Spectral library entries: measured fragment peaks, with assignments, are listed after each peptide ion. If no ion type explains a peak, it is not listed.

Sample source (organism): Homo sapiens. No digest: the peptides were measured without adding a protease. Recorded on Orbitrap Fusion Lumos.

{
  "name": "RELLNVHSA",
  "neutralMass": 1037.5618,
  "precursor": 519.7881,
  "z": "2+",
  "mz": [110.072, 296.136, 314.147, 626.365, 697.439, 725.434, 834.497, 862.493, 921.530, 949.524, 1038.573],
  "rel": [18, 2, 6, 12, 18, 47, 13, 26, 4, 20, 100],
  "annotation": ["Imm-H", "y3-H2O", "y3", "b5", "a6", "b6", "a7", "b7", "a8", "b8", "parent"]
}
Assignment confidence: 0.99

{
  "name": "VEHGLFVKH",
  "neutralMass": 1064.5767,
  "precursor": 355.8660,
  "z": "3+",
  "mz": [110.072, 120.081, 156.077, 195.088, 201.124, 249.099, 267.110, 284.173, 306.120, 308.173, 318.182, 324.131, 383.241, 455.242, 530.310, 700.417, 837.475],
  "rel": [43, 24, 100, 10, 13, 14, 13, 12, 7, 9, 16, 9, 10, 6, 8, 14, 15],
  "annotation": ["Imm-H", "Imm-F", "y1", "int HG", "a2", "int EH-H2O", "int EH", "y2", "int EHG-H2O", "int HGL", "int GLF", "int EHG", "y3", "int HGLF", "y4", "y6", "y7"]
}
Assignment confidence: 0.99

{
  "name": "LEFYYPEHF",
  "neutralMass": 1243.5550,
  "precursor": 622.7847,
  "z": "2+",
  "mz": [110.072, 120.081, 136.076, 215.140, 243.135, 283.145, 285.136, 303.146, 311.140, 364.163, 390.204, 432.189, 474.204, 511.232, 527.227, 529.242, 692.307, 837.360, 855.370, 984.427, 1002.439, 1113.470, 1131.482],
  "rel": [7, 22, 15, 55, 63, 22, 3, 38, 10, 9, 16, 4, 3, 8, 6, 100, 69, 13, 43, 3, 100, 6, 17],
  "annotation": ["Imm-H", "Imm-F", "Imm-Y", "a2", "b2", "int FY-CO", "y2-H2O", "y2", "int FY", "int PEH", "b3", "y3", "int FYY", "y4-H2O", "int YPEH", "y4", "y5", "y6-H2O", "y6", "y7-H2O", "y7", "y8-H2O", "y8"]
}
Assignment confidence: 0.99

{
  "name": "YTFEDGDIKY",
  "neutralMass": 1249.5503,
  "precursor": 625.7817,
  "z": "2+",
  "mz": [120.081, 136.076, 182.082, 221.129, 237.124, 247.109, 249.124, 265.119, 310.177, 394.177, 423.262, 595.311, 710.339, 839.382, 986.450, 1087.498],
  "rel": [35, 67, 29, 11, 44, 10, 15, 26, 20, 9, 14, 12, 20, 25, 100, 46],
  "annotation": ["Imm-F", "Imm-Y", "y1", "int TF-CO", "a2", "b2-H2O", "int TF", "b2", "y2", "b3-H2O", "y3", "y5", "y6", "y7", "y8", "y9"]
}
Assignment confidence: 0.99